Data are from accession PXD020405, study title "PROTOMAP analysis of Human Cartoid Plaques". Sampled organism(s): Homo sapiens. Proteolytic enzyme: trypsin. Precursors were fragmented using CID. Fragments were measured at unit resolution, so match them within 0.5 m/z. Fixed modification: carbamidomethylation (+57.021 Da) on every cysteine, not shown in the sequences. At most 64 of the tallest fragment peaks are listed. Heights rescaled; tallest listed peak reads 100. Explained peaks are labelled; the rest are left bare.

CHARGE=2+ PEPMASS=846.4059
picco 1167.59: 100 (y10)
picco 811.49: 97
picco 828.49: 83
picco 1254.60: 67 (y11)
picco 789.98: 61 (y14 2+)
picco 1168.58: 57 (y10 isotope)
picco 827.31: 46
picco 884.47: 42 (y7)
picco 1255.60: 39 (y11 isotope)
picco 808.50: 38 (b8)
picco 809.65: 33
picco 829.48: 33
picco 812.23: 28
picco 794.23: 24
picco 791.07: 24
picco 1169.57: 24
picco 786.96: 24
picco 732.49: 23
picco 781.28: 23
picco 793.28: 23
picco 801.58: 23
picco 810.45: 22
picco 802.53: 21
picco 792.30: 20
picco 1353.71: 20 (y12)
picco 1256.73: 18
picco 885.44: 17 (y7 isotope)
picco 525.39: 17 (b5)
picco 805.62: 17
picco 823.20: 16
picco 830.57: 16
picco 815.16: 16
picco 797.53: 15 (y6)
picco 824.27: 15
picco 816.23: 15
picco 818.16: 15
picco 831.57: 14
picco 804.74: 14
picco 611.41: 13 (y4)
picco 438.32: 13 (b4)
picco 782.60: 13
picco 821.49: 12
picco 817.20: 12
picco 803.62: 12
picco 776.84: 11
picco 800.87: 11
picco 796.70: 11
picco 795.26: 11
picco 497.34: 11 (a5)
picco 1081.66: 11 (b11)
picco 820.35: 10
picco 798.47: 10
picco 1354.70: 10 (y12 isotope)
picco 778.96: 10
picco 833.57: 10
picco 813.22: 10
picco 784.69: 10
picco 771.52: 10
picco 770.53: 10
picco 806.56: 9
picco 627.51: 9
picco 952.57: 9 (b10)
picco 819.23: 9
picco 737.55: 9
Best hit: LPQVSPADSGEYVCR(me)
Estimated probability: 75%
Next best: LPQVSPADSGE(me)YVCR, probability 10%
Source protein: Basement membrane-specific heparan sulfate proteoglycan core protein (HSPG2, P98160) | Species: Homo sapiens | Precursor neutral mass: 1690.797 Da